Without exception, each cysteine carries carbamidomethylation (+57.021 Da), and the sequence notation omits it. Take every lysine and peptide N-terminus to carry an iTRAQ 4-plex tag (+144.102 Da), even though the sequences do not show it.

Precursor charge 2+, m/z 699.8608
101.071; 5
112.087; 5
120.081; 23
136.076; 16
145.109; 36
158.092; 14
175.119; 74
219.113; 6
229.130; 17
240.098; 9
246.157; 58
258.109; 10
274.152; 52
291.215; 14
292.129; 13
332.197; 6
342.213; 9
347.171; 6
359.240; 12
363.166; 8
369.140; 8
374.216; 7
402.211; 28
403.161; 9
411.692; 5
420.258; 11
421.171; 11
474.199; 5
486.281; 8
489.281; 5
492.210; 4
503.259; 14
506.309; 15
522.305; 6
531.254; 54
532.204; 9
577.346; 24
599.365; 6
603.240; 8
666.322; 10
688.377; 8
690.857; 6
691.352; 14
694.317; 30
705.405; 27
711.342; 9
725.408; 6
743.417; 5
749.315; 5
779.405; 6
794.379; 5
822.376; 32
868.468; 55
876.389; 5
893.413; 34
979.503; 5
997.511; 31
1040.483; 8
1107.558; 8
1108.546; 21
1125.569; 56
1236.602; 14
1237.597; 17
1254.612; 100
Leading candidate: EQEYQAFLAR
Assignment confidence: 0.99
Formula: C60[13C]3H95N16[15N]O19
Theoretical neutral mass: 1397.7061 Da
Share of listed intensity explained: 79%
Backbone bonds with an ion: 9 of 9
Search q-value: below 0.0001
Protein match: Beta-1,4 N-acetylgalactosaminyltransferase 1 (B4galnt1, Q09200)
Protein positions: 119-128
Ion assignments:
101.071; 5 imm(Q)
112.087; 5 imm(R-NH3)
120.081; 23 imm(F)
136.076; 16 imm(Y)
145.109; 36 intact tag
158.092; 14 y1-NH3
175.119; 74 y1
219.113; 6 int. AF
229.130; 17 y2-NH3
240.098; 9 int. QE-H2O
246.157; 58 y2
258.109; 10 int. QE
274.152; 52 b1
291.215; 14 ?
292.129; 13 int. YQ
332.197; 6 int. AFL
342.213; 9 y3-NH3
347.171; 6 int. QAF
359.240; 12 y3
363.166; 8 int. YQA
369.140; 8 ?
374.216; 7 a2
402.211; 28 b2
403.161; 9 int. QEY-H2O
411.692; 5 ?
420.258; 11 ?
421.171; 11 int. QEY
474.199; 5 ?
486.281; 8 ?
489.281; 5 y4-NH3
492.210; 4 int. EYQA
503.259; 14 a3
506.309; 15 y4
522.305; 6 ?
531.254; 54 b3
532.204; 9 ?
577.346; 24 y5
599.365; 6 ?
603.240; 8 ?
666.322; 10 a4
688.377; 8 y6-NH3
690.857; 6 precursor-H2O(2+)
691.352; 14 precursor-NH3(2+)
694.317; 30 b4
705.405; 27 y6
711.342; 9 ?
725.408; 6 ?
743.417; 5 ?
749.315; 5 ?
779.405; 6 ?
794.379; 5 a5
822.376; 32 b5
868.468; 55 y7
876.389; 5 b6-NH3
893.413; 34 b6
979.503; 5 y8-H2O
997.511; 31 y8
1040.483; 8 b7
1107.558; 8 y9-H2O
1108.546; 21 y9-NH3
1125.569; 56 y9
1236.602; 14 ?
1237.597; 17 ?
1254.612; 100 ?

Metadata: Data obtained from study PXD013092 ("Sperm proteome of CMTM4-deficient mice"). The sample derives from Mus musculus. The sample: material: sperm; itraq mix: Cmtm4 knockout and wild type. Proteins were subjected to digestion with trypsin. Which instrument? Q Exactive.